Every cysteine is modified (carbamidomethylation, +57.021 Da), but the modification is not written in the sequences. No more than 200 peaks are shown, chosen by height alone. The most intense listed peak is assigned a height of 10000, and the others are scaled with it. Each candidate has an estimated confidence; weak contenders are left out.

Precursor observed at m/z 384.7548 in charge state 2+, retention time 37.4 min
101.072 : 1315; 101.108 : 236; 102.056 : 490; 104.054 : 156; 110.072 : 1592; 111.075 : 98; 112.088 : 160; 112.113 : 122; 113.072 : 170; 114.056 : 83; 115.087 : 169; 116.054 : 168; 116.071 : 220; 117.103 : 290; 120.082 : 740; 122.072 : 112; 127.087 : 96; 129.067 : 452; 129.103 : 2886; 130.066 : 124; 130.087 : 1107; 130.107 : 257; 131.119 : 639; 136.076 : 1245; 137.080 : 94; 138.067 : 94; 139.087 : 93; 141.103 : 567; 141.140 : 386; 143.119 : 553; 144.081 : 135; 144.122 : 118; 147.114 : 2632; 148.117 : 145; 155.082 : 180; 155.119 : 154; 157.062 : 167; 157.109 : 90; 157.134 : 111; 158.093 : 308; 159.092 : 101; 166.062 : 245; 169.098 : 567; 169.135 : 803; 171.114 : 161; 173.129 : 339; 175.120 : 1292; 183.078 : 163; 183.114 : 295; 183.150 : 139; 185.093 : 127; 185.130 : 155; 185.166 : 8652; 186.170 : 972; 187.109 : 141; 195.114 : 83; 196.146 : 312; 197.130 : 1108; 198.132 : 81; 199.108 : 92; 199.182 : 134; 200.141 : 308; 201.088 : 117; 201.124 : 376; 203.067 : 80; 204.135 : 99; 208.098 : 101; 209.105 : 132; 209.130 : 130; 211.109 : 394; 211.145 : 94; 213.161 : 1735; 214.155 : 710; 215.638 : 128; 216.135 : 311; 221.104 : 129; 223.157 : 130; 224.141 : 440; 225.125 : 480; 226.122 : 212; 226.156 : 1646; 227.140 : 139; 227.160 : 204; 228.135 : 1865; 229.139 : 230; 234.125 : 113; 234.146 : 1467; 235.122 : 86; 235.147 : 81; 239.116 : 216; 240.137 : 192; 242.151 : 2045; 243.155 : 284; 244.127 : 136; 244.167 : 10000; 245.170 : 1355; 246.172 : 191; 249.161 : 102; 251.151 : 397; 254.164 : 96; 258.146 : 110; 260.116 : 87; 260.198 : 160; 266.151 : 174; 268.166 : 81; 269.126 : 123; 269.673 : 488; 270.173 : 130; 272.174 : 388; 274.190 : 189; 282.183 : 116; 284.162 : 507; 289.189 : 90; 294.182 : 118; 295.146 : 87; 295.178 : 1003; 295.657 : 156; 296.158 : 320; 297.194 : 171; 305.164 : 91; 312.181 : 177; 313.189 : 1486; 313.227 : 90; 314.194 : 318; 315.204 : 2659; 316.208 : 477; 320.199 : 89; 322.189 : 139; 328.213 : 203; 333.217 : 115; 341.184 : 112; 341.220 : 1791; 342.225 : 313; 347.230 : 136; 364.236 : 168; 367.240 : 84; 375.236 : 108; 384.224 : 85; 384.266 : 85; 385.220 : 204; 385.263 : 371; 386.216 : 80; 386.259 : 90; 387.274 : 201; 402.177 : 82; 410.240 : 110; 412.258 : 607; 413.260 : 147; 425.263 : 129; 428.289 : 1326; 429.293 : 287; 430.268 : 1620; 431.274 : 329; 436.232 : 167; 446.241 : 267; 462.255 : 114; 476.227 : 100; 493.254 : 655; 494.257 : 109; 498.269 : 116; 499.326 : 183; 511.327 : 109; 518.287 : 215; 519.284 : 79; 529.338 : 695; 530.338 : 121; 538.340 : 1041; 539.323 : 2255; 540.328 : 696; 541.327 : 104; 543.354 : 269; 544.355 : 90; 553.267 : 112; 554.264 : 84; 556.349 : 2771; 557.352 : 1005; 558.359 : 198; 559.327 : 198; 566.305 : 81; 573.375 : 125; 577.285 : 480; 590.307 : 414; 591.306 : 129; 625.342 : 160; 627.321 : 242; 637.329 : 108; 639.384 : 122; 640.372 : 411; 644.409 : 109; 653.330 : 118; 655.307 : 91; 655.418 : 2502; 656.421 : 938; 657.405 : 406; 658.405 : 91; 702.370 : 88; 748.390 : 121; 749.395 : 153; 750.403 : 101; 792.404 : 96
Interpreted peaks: 147.11 = y1 | 244.17 = y2 | 315.20 = y3 | 428.29 = y4 | 556.35 = y5 | 655.42 = y6 | 328.21 = y6^2 | 213.16 = b2 | 341.22 = b3 | 129.10 = y1-H2O | 130.09 = y1-NH3 | 226.16 = y2-H2O | 227.14 = y2-NH3 | 297.19 = y3-H2O | 539.32 = y5-NH3 | 185.17 = a2 | 313.23 = a3 | 141.10 = int. AP-CO | 157.13 = int. LA-CO | 169.10 = int. AP | 185.13 = int. LA | 200.14 = int. VQ-CO | 214.16 = int. QL-CO | 228.14 = int. VQ | 242.15 = int. QL | 282.18 = int. LAP | 313.19 = int. QLA | 410.24 = int. QLAP | 412.26 = int. VQLA | 101.07 = Q immonium | 101.11 = K immonium | 130.11 = y1-H2O 13C | 148.12 = y1 13C | 186.17 = a2 13C | 227.16 = y2-H2O 13C | 229.14 = int. VQ 13C | 243.16 = int. QL 13C | 245.17 = y2 13C | 246.17 = y2 13C2 | 314.19 = int. QLA 13C | 316.21 = y3 13C | 342.23 = b3 13C | 413.26 = int. VQLA 13C | 429.29 = y4 13C | 540.33 = y5-NH3 13C | 541.33 = y5-NH3 13C2 | 557.35 = y5 13C | 558.36 = y5 13C2 | 656.42 = y6 13C
Interpretation: IVQLAPK
Est. probability: 0.99
Molecular formula: C36H65N9O9
Explained intensity: 61%
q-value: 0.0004
Protein match: Succinate--CoA ligase [ADP-forming] subunit beta, mitochondrial (LSC2, A0A1D8PTB5)
Location: 407-413
Organism: Candida albicans
Precursor neutral mass: 767.495 Da
Stretches of unproven order: none

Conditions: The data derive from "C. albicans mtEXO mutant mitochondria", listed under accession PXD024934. Source species: Candida albicans. Sample details: material: isolated mitochondria; extract: FASP trypsin digest. For digestion, trypsin was used. MS/MS on LTQ Orbitrap Elite, fragmentation by HCD.